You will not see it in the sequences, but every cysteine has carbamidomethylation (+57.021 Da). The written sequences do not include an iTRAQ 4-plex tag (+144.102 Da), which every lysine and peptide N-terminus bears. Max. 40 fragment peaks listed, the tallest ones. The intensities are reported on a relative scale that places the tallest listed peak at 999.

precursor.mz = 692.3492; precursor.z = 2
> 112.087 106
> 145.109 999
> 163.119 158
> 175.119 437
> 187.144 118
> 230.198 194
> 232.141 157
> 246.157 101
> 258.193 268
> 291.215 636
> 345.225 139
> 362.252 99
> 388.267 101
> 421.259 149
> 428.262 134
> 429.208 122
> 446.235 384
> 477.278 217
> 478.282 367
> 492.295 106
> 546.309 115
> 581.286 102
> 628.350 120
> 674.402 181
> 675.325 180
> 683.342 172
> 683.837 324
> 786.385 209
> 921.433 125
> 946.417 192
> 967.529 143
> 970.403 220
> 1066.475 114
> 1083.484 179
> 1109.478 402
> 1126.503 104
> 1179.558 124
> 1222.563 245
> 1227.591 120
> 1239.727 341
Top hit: IYCSGGRPSSR
P(correct): 99%
Close rivals: none
Mods: only the fixed ones
Calculated monoisotopic mass: 1382.6847 Da
Explained intensity: 49%
Bonds covered: 5 of 10
Species: Mus musculus
Order taken from the database: S4-R7, P8-S10
Annotation: 112.09 = imm(R-NH3); 145.11 = tag ion; 175.12 = y1; 230.20 = a1; 258.19 = b1; 421.26 = b2; 429.21 = y4-NH3; 446.24 = y4; 581.29 = b3; 683.34 = precursor-H2O++; 683.84 = precursor-NH3++; 786.39 = y8-NH3; 921.43 = b7-NH3; 946.42 = y9-NH3; 1109.48 = y10-NH3; 1126.50 = y10

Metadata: Sample species: Mus musculus. Conditions of this sample: material: sperm; itraq mix: Cmtm4 knockout and wild type. The digestion used trypsin. The instrument used was Q Exactive.